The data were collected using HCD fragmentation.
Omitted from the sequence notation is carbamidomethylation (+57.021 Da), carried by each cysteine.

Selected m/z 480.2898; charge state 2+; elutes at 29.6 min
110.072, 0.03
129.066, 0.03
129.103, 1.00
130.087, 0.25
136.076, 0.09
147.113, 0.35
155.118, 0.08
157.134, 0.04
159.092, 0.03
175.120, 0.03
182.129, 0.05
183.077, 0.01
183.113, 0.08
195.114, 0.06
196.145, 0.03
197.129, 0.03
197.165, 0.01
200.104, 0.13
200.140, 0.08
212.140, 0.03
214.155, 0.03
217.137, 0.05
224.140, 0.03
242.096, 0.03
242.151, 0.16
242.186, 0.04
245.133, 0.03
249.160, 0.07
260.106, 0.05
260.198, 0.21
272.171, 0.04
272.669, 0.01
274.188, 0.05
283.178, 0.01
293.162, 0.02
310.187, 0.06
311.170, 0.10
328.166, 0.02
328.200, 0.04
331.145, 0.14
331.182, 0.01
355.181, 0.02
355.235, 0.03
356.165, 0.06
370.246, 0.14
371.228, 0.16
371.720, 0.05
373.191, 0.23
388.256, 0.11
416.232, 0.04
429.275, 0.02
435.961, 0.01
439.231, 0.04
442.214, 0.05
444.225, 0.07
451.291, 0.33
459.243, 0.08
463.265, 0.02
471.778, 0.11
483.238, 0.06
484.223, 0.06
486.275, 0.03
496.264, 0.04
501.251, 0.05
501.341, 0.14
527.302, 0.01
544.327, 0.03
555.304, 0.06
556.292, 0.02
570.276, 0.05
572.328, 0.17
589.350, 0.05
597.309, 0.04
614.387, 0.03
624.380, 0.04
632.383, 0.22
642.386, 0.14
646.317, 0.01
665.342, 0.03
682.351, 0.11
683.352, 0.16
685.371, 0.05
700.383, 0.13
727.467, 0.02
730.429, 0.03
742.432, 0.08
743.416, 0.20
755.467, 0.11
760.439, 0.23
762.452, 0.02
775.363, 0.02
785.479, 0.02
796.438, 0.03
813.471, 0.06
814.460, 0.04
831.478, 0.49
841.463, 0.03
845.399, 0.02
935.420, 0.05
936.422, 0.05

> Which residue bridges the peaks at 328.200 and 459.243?
The interval measures 131.043 and matches methionine (M), residue mass 131.040.

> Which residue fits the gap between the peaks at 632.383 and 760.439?
Subtraction gives 128.056, which matches the residue mass of glutamine (Q) (128.059).

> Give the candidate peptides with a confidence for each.
KAQMIQIK (prob. 99%)

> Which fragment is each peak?
129.103 y1-H2O
130.087 y1-NH3
147.113 y1
182.129 b2-H2O
183.113 b2-NH3
200.104 int(AQ)
200.140 b2
214.155 int(IQ-CO)
217.137 int(MI-CO)
242.151 int(IQ)
242.186 y2-H2O
245.133 int(MI)
260.106 int(QM)
260.198 y2
310.187 b3-H2O
311.170 b3-NH3
328.200 b3
331.145 int(AQM)
355.235 int(IQI)
370.246 y3-H2O
371.228 y3-NH3
373.191 int(QMI)
388.256 y3
442.214 b4-NH3
459.243 b4
471.778 p-NH3 2+
486.275 int(MIQI)
501.251 int(QMIQ)
501.341 y4
544.327 a5
572.328 b5
632.383 y5
683.352 b6-NH3
700.383 b6
743.416 y6-NH3
760.439 y6
796.438 b7-NH3
813.471 b7
831.478 y7

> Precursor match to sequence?
With a calculated m/z of 480.2890, the error comes to +1.7 ppm.